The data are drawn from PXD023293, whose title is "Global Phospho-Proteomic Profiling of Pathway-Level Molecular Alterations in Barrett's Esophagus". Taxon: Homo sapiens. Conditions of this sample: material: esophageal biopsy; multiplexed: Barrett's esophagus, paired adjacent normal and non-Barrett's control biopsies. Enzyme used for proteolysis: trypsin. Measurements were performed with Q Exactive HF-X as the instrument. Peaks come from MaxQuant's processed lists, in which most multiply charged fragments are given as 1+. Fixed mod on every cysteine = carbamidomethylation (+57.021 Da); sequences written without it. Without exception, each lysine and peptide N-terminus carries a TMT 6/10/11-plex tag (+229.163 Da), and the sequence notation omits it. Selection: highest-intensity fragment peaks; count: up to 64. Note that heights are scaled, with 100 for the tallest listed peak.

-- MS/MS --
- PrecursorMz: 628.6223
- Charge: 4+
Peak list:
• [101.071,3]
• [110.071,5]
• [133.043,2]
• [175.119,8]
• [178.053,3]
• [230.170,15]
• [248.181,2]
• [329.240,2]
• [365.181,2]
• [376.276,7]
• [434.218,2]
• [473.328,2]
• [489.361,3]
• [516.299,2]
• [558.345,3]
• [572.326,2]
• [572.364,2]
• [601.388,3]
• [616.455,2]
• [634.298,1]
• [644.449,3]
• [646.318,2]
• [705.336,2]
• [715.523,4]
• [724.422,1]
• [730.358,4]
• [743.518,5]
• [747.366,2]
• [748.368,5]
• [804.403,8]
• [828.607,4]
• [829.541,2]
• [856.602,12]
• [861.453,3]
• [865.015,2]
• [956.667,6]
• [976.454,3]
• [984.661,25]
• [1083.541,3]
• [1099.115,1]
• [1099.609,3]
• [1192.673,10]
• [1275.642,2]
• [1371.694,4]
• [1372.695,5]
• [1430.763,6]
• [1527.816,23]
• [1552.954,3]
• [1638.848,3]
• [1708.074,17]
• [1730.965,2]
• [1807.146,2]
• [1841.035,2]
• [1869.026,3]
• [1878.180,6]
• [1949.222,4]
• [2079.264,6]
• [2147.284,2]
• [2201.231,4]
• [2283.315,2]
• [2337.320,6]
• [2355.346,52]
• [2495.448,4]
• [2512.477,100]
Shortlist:
  GKVLQPPKGDVAAECVR (99%)
Modified residues: only the fixed ones; Intensity explained: 38%; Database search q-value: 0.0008; Source protein: Catechol O-methyltransferase domain-containing protein 1 (COMTD1, Q86VU5); Species: Homo sapiens; Measured neutral mass: 2510.460 Da
Matched peaks: 175.119 (y(1)); 434.218 (y(3)); 634.298 (y(5)); 705.336 (y(6)); 804.403 (y(7)); 976.454 (y(9)); 1430.763 (y(11)); 1527.816 (y(12)); 644.449 (b(2)); 743.518 (b(3)); 856.602 (b(4)); 984.661 (b(5)); 1708.074 (b(10)); 1807.146 (b(11)); 1878.180 (b(12)); 1949.222 (b(13)); 1638.848 (y(13)-17); 616.455 (a(2)); 715.523 (a(3)); 828.607 (a(4)); 956.667 (a(5)); 724.422 (int PPKGD); 101.071 (Imm-Q); 133.043 (Imm-C(cam)); 230.170 (intact tag)